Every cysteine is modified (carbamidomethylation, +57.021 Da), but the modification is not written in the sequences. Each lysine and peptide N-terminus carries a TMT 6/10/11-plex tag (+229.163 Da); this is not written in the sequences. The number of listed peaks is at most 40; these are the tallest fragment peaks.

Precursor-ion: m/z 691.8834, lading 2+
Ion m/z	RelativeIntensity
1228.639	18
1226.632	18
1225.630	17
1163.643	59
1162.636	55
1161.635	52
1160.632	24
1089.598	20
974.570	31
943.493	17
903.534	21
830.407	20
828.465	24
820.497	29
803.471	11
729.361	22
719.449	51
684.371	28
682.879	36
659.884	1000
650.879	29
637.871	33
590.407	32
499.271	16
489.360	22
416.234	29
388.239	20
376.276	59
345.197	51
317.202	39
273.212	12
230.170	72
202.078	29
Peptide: DAM[Oxidation]TETLK, 99%
Mods: oxidation on M3
Elemental formula: C53[13C]8H105N11[15N]2O20S
Mass error: -0.4 ppm
Explained intensity: 79%
Bond coverage: 7 of 7
Precursor neutral mass: 1381.752 Da
Residues whose order the peaks leave open: none
Peak labels: y1 (376.276) | y2 (489.360) | y3 (590.407) | y4 (719.449) | y5 (820.497) | b1 (345.197) | b2 (416.234) | y5-NH3 (803.471) | y6-CH4SO (903.534) | y7-CH4SO (974.570) | b3-CH4SO (499.271) | b5-CH4SO (729.361) | b6-CH4SO (830.407) | b7-CH4SO (943.493) | a1 (317.202) | a2 (388.239) | prec-CH4SO++ (659.884) | prec-H2O++ (682.879) | cleaved tag (230.170)

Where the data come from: Species sampled: Chryseobacterium sp. P567. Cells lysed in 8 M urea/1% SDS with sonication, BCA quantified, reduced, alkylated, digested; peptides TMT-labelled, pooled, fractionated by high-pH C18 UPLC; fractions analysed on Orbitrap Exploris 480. Recorded for this sample: strain: WX1; material: cells; time: 24 h; medium: doxycycline degradation medium. Proteins were digested with trypsin. MS instrument: Orbitrap Exploris 480 | fragmentation: HCD.